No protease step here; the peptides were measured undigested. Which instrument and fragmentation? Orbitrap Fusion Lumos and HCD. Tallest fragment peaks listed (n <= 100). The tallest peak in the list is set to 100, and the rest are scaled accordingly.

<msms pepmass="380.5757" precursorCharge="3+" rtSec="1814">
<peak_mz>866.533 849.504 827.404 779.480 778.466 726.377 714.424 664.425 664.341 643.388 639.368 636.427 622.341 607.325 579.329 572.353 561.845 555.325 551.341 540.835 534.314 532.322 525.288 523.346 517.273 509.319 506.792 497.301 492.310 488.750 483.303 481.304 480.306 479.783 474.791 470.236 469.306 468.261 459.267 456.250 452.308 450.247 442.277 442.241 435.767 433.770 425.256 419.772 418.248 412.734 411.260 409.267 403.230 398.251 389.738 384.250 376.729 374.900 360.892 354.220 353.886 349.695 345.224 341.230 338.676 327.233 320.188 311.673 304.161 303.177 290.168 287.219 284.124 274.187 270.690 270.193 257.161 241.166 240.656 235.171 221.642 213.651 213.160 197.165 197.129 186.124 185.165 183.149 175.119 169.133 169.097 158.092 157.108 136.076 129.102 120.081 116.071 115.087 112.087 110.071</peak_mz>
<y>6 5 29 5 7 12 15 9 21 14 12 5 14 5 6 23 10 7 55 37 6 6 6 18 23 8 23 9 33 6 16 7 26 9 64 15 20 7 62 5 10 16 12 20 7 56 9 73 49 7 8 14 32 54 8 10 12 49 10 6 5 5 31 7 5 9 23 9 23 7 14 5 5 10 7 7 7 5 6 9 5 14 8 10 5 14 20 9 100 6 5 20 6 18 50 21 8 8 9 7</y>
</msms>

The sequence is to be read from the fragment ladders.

The neutral mass calculated from the precursor m/z 380.5757 and charge 3+ is 1138.705 Da.

y fragments, read from the C-terminus, starting with one water and one proton (19.018):
y1 175.119: +156.101 = R
y2 274.187: +99.068 = V
y3 345.224: +71.037 = A
y4 459.267: +114.043 = N
y5 572.353: +113.086 = L/I
y6 643.388: +71.035 = A
y7 714.424: +71.036 = A
Going from the last y ion to the whole peptide (MH+): 425.29 = a stretch that the mass alone does not identify

b series | from N-terminus | start H+ (1.007):
b2 270.193: +269.186 = a gap that may be L/I + R (this step gives no order)
b? 866.533: +596.340 = a stretch that the mass alone does not identify
Between the last b ion and the whole peptide (MH+ - H2O): 255.17 = a gap that may be R + V (this step gives no order)

b 270.193 plus y 714.424 differs from the neutral mass plus two protons by 156.10 = R

From these steps alone: [269.186]RAALNAVR. Mass does not tell L from I, so L stands for either.

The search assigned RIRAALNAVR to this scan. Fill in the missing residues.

RI accounts for the 269.186 gap (calc. 269.185).
Total: 1138.705 Da calculated, 1138.705 Da from the precursor.

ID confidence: 99%
Ion assignments: 112.087 is imm R-NH3, 157.108 is y1-H2O, 158.092 is y1-NH3, 175.119 is y1, 213.651 is b3++, 240.656 is b4-NH3++, 257.161 is y2-NH3, 270.193 is b2, 274.187 is y2, 341.230 is b6++, 345.224 is y3, 374.900 is prec-NH3+++, 389.738 is b7-NH3++, 398.251 is b7++, 409.267 is b3-NH3, 425.256 is b8-NH3++, 433.770 is b8++, 435.767 is y8++, 442.241 is y4-NH3, 459.267 is y4, 474.791 is b9-NH3++, 480.306 is b4-NH3, 483.303 is b9++, 492.310 is y9++, 551.341 is b5-NH3, 555.325 is y5-NH3, 572.353 is y5, 643.388 is y6, 664.425 is b6-NH3, 714.424 is y7, 778.466 is b7-NH3, 849.504 is b8-NH3, 866.533 is b8
Probably mixed in: KGKYFNVER/3 at m/z 380.88, with 186.124 is b2, 304.161 is y2, 403.230 is y3, 517.273 is y4, 664.341 is y5, 827.404 is y6